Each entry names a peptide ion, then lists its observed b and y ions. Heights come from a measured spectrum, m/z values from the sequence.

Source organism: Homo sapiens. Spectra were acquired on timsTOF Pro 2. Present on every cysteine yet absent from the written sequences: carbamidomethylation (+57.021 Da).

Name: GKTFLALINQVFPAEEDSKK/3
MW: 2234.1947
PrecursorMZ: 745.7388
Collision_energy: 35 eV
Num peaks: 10
543.819 77 b10(2+)
575.293 43 y10(2+)
618.361 70 b6
639.322 100 y11(2+)
844.529 87 b8
844.946 67 y15(2+)
903.442 87 y8
1050.510 22 y9
1086.631 43 b10
1277.637 80 y11

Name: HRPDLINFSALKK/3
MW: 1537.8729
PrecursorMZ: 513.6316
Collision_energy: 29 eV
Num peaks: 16
253.627 15 b4(2+)
275.208 99 y2
294.167 16 b2
310.169 43 b5(2+)
366.711 53 b6(2+)
388.292 32 y3
423.733 73 b7(2+)
497.267 30 b8(2+)
506.247 51 b4
546.361 88 y5
619.331 100 b5
623.364 37 y11(2+)
693.429 33 y6
732.415 75 b6
807.472 54 y7
846.458 14 b7

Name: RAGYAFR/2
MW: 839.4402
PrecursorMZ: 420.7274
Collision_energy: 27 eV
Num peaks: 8
285.167 37 b3
393.224 37 y3
448.230 66 b4
519.267 100 b5
556.288 12 y4
613.309 85 y5
666.336 13 b6
684.346 32 y6

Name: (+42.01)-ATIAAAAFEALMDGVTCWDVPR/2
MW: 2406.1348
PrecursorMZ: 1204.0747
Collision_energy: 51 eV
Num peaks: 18
272.172 10 y2
328.187 8 b3
371.240 41 y3
470.261 91 b5
486.267 38 y4
541.298 100 b6
612.335 10 b7
672.346 21 y5
832.377 8 y6
888.446 41 b9
933.425 53 y7
959.483 18 b10
1032.493 46 y8
1204.542 19 y10
1335.582 37 y11
1375.656 10 b14
1448.666 9 y12
1648.746 8 y14

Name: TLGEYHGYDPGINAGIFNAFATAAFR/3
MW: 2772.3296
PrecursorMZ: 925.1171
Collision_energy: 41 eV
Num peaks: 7
565.309 17 y5
744.841 43 b14(2+)
783.415 19 y7
995.968 68 b19(2+)
1036.437 59 b9
1190.511 35 b11
1285.669 100 y12

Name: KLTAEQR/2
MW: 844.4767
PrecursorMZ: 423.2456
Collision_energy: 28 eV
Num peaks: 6
303.178 100 y2
432.220 34 y3
503.257 29 y4
604.305 92 y5
671.372 58 b6
717.389 36 y6